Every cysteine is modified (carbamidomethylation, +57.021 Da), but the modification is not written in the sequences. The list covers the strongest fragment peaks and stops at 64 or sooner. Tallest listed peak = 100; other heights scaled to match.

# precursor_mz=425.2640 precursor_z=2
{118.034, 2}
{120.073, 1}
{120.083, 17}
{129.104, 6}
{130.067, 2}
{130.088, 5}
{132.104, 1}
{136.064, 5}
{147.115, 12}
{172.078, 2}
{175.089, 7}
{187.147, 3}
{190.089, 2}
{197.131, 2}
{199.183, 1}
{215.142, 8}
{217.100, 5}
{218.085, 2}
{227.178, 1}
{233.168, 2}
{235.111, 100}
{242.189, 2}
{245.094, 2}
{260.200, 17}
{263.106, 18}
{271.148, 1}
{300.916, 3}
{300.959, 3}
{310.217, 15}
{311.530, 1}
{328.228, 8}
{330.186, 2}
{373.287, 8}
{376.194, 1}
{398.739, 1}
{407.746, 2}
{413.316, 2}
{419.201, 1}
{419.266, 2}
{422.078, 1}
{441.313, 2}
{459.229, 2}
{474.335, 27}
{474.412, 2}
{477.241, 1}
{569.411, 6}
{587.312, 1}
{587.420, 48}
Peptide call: DFLTLLK
Estimated confidence: 99%
Mods: none
Calculated monoisotopic mass: 848.5008 Da
Matched intensity: 86%
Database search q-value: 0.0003
Order not fixed by the main ion series: D1-F2
Fragment assignments: 120.083 = imm(F), 129.104 = y1-H2O, 130.088 = y1-NH3, 147.115 = y1, 187.147 = internal LT-CO, 197.131 = internal LT-H2O, 199.183 = internal LL-CO, 215.142 = internal LT, 227.178 = internal LL, 235.111 = a2, 242.189 = y2-H2O, 245.094 = b2-H2O, 260.200 = y2, 263.106 = b2, 310.217 = internal LTL-H2O, 328.228 = internal LTL, 373.287 = y3, 376.194 = b3, 441.313 = internal LTLL, 459.229 = b4-H2O, 474.335 = y4, 477.241 = b4, 569.411 = y5-H2O, 587.420 = y5

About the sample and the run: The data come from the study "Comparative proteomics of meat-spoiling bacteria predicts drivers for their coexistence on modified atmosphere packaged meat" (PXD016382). Sample details: material: bacterial cells; medium: meat simulation medium; time: exponential growth phase. The peptides result from digestion with trypsin. Instrument = Q Exactive HF-X; fragmentation = HCD.